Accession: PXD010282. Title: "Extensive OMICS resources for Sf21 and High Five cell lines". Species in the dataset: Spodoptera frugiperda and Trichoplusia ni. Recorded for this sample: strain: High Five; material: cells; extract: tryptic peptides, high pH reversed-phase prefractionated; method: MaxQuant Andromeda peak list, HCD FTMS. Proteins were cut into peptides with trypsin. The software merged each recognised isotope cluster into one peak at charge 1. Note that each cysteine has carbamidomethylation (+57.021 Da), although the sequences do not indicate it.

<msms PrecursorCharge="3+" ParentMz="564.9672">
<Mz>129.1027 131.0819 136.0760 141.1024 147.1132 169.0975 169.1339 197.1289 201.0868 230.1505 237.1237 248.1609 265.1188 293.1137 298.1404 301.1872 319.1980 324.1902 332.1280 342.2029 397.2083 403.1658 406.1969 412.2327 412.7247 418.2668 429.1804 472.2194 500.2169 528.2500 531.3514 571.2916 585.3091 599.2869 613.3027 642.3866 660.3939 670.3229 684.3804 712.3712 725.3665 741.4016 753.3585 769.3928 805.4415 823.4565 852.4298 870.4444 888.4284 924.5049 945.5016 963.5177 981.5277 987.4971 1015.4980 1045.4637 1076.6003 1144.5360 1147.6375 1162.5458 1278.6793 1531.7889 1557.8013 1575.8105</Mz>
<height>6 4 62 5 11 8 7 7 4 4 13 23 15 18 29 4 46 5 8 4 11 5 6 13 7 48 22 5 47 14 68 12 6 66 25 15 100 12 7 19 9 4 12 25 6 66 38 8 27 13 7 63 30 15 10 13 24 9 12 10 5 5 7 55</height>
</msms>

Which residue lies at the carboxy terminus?
Lysine [K].

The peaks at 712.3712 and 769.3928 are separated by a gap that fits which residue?
The distance between the peaks is 57.0216, which fits the residue mass of glycine (G), 57.0215.

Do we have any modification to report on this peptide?
No, nothing to report.

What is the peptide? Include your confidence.
VPAEMALGTYEIVATK (confident, 98%)

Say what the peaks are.
147.11: y1, 248.16: y2, 319.20: y3, 418.27: y4, 531.35: y5, 660.39: y6, 823.46: y7, 412.23: y7(2+), 924.50: y8, 981.53: y9, 197.13: b2, 397.21: b4, 528.25: b5, 599.29: b6, 712.37: b7, 769.39: b8, 870.44: b9, 1162.55: b11, 129.10: y1-H2O, 230.15: y2-H2O, 301.19: y3-H2O, 642.39: y6-H2O, 805.44: y7-H2O, 963.52: y9-H2O, 1076.60: y10-H2O, 1147.64: y11-H2O, 1278.68: y12-H2O, 1575.81: y15-H2O, 852.43: b9-H2O, 1015.50: b10-H2O, 1144.54: b11-H2O, 169.13: a2, 571.29: a6, 684.38: a7, 741.40: a8, 141.10: int. PA-CO, 169.10: int. PA, 201.09: int. AE, 237.12: int. TY-CO, 265.12: int. TY, 293.11: int. YE, 298.14: int. PAE, 324.19: int. EIV-H2O, 332.13: int. AEM, 342.20: int. EIV, 403.17: int. AEMA, 406.20: int. YEI, 429.18: int. PAEM, 500.22: int. PAEMA, 613.30: int. PAEMAL, 136.08: imm(Y)

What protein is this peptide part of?
Protein transport protein Sec24C isoform X1 (LOC113498362, A0A7E5W0N1, Trichoplusia ni), residues 716 to 731.

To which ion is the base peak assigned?
The signal at m/z 660.3939 is annotated y6: the last 6 residues (EIVATK), charge 1+.